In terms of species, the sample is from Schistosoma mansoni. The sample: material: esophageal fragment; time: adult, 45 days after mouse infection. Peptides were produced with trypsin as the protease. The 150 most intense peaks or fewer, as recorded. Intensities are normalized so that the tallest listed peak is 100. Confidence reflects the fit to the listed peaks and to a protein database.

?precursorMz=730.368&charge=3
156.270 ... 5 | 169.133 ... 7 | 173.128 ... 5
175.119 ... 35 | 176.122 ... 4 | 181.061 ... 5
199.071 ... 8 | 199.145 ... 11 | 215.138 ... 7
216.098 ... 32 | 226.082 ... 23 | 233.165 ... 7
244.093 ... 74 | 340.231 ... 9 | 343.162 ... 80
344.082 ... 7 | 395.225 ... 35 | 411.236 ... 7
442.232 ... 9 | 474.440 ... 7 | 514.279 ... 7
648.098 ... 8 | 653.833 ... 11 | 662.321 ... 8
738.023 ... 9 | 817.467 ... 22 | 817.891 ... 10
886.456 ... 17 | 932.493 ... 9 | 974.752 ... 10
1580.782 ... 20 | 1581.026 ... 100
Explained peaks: y1 +R at 175.119 | y6 at 817.467 | y7 +D at 932.493 | y10²⁺ +EFD at 662.321 | y13²⁺ +PVD at 817.891 | b2 +NE at 244.093 | b3 +V at 343.162 | b4 +V at 442.232 | b2-H2O at 226.082 | a2 at 216.098 | VV internal at 199.145 | y1 13C at 176.122
Top hit: NEVVIPVDEFDDIREMLR
Confidence in the match: 90%
Mods: none
Molecular formula: C95H153N25O32S
Calculated monoisotopic mass: 2188.0834 Da
Bond coverage: 8 of 17
Precursor neutral mass: 2188.082 Da